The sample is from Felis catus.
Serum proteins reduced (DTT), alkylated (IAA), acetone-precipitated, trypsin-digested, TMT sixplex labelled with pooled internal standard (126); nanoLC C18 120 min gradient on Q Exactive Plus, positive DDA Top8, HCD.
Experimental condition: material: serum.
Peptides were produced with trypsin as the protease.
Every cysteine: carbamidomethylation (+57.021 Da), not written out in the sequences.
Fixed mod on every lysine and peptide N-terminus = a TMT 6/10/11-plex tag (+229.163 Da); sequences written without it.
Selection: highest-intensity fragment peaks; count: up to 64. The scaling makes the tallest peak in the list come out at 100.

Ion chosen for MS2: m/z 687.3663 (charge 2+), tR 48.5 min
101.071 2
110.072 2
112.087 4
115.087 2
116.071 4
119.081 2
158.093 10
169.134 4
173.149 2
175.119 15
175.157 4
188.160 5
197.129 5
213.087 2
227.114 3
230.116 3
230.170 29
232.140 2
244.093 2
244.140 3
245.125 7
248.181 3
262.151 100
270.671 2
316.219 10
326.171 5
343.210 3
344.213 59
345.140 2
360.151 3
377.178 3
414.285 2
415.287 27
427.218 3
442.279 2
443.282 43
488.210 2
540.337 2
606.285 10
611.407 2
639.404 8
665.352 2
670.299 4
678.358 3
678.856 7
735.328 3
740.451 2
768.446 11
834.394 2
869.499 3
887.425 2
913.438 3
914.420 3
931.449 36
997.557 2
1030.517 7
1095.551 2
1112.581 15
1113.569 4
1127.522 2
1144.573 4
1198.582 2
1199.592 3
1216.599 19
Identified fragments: y1 (175.12), y2 (262.15), y3 (377.18), y5 (606.29), y6 (735.33), y7 (834.39), y8 (931.45), y9 (1030.52), b1 (344.21), b2 (443.28), b3 (540.34), b4 (639.40), b5 (768.45), b6 (869.50), b7 (997.56), b8 (1112.58), y1-NH3 (158.09), y2-H2O (244.14), y2-NH3 (245.13), y3-NH3 (360.15), y4-NH3 (488.21), y8-H2O (913.44), y8-NH3 (914.42), b8-NH3 (1095.55), a1 (316.22), a2 (415.29), a4 (611.41), a5 (740.45), prec-H2O(2+) (678.36), prec-NH3(2+) (678.86), VP-CO internal (169.13), VP internal (197.13), TQ internal (230.12), QD internal (244.09), PVE internal (326.17), TQD internal (345.14), PVET internal (427.22), Imm-Q (101.07), Imm-R-NH3 (112.09), tag ion (230.17)
Peptide: NVPVETQDSR (firm)
Chemical formula: C54[13C]4H97N16[15N]O21
Monoisotopic mass: 1372.7149 Da
Precursor mass error: +2.3 ppm
Bonds covered: 9 of 9
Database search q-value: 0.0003
Taxon: Felis catus
Neutral mass: 1372.718 Da